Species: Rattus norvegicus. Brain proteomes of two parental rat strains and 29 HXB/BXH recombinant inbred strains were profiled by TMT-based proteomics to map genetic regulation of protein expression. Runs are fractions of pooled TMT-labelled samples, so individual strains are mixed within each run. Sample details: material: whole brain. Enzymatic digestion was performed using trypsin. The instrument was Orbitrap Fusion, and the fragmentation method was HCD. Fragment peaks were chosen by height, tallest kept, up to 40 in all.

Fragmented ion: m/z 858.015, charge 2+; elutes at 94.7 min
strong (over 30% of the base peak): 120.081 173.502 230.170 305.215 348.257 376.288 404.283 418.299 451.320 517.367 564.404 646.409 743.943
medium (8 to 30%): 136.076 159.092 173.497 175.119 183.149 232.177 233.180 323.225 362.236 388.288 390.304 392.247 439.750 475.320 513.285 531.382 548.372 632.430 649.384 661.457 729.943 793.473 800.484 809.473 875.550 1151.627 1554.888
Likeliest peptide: [+304.2071]-VLEYLNDLK[+304.2071]
How sure: confident, 99%
Modified residues: a TMTpro tag on the N-terminus and a TMTpro tag on K9; Calculated mass: 1714.0162 Da; Bonds covered: 7 of 8; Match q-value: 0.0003; Observed mass: 1714.015 Da
Assigned peaks: 451.32 = y1, 305.22 = tag ion, 404.28 = b1, 564.40 = y2, 376.29 = a1, 646.41 = b3, 517.37 = b2, 809.47 = b4, 1151.63 = b7, 136.08 = imm(Y), 793.47 = y4